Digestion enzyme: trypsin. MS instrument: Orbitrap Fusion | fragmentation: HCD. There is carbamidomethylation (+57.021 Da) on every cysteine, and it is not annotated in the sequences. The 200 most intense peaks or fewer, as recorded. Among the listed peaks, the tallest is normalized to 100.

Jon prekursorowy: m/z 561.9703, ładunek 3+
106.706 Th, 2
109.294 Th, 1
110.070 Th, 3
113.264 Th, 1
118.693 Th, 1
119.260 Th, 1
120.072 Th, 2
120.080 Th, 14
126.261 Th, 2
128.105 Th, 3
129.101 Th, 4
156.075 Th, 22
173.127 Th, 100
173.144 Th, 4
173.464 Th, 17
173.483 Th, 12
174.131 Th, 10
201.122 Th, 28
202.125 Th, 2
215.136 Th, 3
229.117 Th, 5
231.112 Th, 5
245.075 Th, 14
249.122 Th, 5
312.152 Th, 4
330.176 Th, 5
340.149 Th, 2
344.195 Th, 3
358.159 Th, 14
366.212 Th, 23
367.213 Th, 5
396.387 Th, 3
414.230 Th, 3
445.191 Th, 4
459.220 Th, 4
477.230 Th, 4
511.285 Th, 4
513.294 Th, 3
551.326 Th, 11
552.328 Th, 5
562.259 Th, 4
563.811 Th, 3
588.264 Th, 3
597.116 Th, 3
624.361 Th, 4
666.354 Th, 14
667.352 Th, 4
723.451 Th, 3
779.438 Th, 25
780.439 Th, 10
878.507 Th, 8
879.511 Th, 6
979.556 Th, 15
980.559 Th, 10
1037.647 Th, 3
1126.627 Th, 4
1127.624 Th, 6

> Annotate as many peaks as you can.
156.075 [y1+], 366.212 [y3+], 551.326 [y5+], 666.354 [y6+], 779.438 [y7+], 878.507 [y8+], 979.556 [y9+], 1126.627 [y10+], 563.811 [y10++], 201.122 [b2+], 445.191 [b4+], 312.152 [b3-H2O+], 173.127 [a2+], 229.117 [int(DI)], 231.112 [int(FT-H2O)], 245.075 [int(ED)], 249.122 [int(FT)], 340.149 [int(LED-H2O)], 358.159 [int(LED)], 414.230 [int(LDGK)], 477.230 [int(DIFT)], 110.070 [H immonium], 120.080 [F immonium], 202.125 [b2+ 13C], 367.213 [y3+ 13C], 552.328 [y5+ 13C], 667.352 [y6+ 13C], 780.439 [y7+ 13C], 879.511 [y8+ 13C], 980.559 [y9+ 13C]

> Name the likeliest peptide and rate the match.
SLEDIFTVLDGKPIH
Certainty: 0.99

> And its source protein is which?
Carnitine O-palmitoyltransferase 2, mitochondrial (H4Q32_007404, A0ABQ8MFU7), residues 656 to 670; it is shared, with other genes numbering 1.

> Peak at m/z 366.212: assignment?
m/z 366.212 is due to y3+, that is, the last 3 residues (PIH), charge 1+.

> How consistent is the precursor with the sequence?
That is an error of +0.7 ppm, since the calculated m/z is 561.9699.